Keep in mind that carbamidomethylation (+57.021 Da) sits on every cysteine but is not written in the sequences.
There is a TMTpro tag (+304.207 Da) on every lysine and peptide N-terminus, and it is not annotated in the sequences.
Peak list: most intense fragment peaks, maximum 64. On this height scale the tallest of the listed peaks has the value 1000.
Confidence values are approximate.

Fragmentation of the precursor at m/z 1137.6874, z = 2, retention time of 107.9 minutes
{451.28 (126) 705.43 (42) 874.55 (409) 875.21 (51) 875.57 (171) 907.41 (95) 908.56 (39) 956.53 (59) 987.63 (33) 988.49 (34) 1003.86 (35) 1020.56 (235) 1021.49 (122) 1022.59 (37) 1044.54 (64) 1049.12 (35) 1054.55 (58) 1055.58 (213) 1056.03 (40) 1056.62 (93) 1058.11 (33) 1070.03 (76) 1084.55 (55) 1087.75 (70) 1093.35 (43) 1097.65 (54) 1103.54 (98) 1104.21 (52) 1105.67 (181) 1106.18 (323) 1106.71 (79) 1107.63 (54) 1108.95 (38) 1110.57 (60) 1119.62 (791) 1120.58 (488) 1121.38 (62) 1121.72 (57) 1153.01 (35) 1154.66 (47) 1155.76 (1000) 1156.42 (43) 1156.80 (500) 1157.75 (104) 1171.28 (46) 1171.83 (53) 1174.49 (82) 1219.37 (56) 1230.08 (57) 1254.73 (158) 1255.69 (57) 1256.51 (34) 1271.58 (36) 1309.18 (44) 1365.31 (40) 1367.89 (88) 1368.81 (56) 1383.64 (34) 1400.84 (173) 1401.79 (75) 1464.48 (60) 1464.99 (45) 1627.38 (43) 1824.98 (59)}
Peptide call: EVM[Oxidation]NLLVPALPNLVK [probable, 90%]
Molecular formula: C92[13C]14H182N20[15N]4O27S | Calculated mass: 2273.3678 Da | Bonds covered: 6 of 14 | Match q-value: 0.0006
Peak annotations: {"451.28": "y1", "874.55": "y5", "907.41": "b5", "908.56": "b5 isotope", "987.63": "y6", "1020.56": "b6", "1021.49": "b6 isotope", "1119.62": "b7", "1120.58": "b7 isotope", "1155.76": "y8", "1254.73": "y9", "1255.69": "y9 isotope", "1367.89": "y10", "1368.81": "y10 isotope", "1400.84": "b10", "1401.79": "b10 isotope"}

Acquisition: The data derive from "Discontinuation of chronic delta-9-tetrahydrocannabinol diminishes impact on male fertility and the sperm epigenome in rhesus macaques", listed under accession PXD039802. Biological source: Macaca mulatta. Sample details: run type: fraction series; material: seminal fluid; mixed conditions: pre-THC, moderate THC, heavy THC and post-discontinuation samples plus pooled reference. Proteolytic enzyme: trypsin. Measured on Orbitrap Fusion. Low-resolution MS/MS; allow 0.5 m/z on fragment masses.